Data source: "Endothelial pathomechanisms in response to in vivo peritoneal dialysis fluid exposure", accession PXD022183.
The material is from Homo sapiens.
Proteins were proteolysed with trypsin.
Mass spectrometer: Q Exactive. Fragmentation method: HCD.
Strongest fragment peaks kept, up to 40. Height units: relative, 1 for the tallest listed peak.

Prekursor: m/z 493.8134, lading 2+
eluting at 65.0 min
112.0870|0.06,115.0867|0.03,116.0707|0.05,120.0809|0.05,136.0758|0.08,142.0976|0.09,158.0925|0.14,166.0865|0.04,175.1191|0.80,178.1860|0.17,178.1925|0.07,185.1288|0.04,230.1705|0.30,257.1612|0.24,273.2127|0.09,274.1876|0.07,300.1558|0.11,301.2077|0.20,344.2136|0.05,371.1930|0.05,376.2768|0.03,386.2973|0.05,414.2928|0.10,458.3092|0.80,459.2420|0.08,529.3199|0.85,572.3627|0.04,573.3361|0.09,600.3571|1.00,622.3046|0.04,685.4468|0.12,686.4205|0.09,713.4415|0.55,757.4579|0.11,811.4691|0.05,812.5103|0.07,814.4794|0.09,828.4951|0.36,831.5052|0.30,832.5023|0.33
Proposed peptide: (tmt)-ALADLVR [60%] / (tmt)-ALDALVR [25%]
Neutral mass: 985.612 Da
Assignments under the best match:
mz,ion
112.0870,imm. R-17
158.0925,y1-17
175.1191,y1
185.1288,internal LA
230.1705,tag ion
257.1612,y2-17
273.2127,a1
274.1876,y2
300.1558,internal LAD
301.2077,b1
386.2973,a2
414.2928,b2
572.3627,a4
573.3361,y5
600.3571,b4
685.4468,a5
686.4205,y6
713.4415,b5
812.5103,b6